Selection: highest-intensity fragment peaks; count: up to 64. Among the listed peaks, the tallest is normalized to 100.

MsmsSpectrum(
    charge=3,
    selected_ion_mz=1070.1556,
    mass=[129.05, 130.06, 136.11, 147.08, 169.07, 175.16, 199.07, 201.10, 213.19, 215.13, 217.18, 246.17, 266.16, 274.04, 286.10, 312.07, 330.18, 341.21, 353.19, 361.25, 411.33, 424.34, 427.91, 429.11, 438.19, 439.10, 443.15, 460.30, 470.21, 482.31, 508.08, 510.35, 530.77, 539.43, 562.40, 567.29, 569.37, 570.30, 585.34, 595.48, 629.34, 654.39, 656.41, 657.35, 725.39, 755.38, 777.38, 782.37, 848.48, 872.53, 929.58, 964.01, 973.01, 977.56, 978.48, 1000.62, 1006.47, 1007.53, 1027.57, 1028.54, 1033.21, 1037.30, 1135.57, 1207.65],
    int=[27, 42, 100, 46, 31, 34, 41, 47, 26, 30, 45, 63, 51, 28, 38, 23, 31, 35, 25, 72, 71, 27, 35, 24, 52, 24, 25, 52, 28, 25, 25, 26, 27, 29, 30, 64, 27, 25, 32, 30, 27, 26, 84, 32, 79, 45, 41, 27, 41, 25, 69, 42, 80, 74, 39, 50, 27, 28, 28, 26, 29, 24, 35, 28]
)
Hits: no peptide assigned
Neutral mass: 3207.445 Da

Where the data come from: Sample species: Mus musculus. Measurements were performed with Orbitrap Fusion Lumos as the instrument. Fragment tolerance: 0.5 m/z.